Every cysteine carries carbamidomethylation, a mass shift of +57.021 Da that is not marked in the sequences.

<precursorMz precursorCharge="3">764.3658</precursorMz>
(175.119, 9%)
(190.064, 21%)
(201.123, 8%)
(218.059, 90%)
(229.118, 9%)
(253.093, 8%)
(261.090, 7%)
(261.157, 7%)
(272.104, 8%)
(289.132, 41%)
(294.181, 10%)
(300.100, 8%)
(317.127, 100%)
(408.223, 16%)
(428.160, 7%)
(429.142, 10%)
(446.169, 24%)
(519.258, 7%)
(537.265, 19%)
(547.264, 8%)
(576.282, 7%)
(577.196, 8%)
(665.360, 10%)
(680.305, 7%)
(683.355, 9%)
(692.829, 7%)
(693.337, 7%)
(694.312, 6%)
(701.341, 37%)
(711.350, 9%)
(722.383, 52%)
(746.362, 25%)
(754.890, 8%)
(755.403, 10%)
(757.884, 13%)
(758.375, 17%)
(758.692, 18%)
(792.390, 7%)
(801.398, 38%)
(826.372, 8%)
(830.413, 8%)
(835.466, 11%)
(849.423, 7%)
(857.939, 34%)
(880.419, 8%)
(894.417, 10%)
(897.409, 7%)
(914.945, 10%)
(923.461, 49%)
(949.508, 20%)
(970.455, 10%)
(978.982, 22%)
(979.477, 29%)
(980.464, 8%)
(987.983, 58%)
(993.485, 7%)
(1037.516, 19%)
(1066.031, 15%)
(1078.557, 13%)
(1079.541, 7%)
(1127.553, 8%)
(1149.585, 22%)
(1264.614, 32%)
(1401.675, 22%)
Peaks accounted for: 294.181 y2 +FK, 408.223 y3 +N, 537.265 y4 +E, 665.360 y5 +K, 722.383 y6 +G, 835.466 y7 +I, 949.508 y8 +N, 1078.557 y9 +E, 1149.585 y10 +A, 1264.614 y11 +D, 1401.675 y12 +H, 701.341 y12 2+, 757.884 y13 2+ +L, 801.398 y14 2+ +S, 857.939 y15 2+ +L, 923.461 y16 2+ +M, 987.983 y17 2+ +E, 1037.516 y18 2+ +V, 1066.031 y19 2+ +G, 218.059 b2 +CG, 317.127 b3 +V, 446.169 b4 +E, 519.258 y4-H2O, 692.829 y12-NH3 2+, 792.390 y14-H2O 2+, 849.423 y15-NH3 2+, 914.945 y16-NH3 2+, 978.982 y17-H2O 2+, 979.477 y17-NH3 2+, 428.160 b4-H2O, 190.064 a2, 289.132 a3, 758.692 p-NH3 3+, 201.123 LS internal, 229.118 VE internal, 253.093 HD internal, 261.090 EM internal, 693.337 y12-NH3 2+ 13C
Rank 1: CGVEMLSLHDAENIGKENFK (99%)
Chemical formula: C97H155N27O33S2; Calculated monoisotopic mass: 2290.0722 Da; Precursor error: +1.5 ppm; Intensity explained: 80%; Bond coverage: 18 of 19; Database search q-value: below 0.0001; Source protein: Long-chain-fatty-acid--CoA ligase 5 (Acsl5, Q8JZR0); Taxon: Mus musculus; Neutral mass: 2290.076 Da

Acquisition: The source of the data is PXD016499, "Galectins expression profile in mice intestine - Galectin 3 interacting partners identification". Species of origin: Mus musculus. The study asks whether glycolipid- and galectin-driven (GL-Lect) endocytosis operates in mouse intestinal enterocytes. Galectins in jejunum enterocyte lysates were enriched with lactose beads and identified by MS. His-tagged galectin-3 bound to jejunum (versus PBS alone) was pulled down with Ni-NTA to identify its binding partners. Digestion was done with trypsin. The spectra were recorded with HCD fragmentation.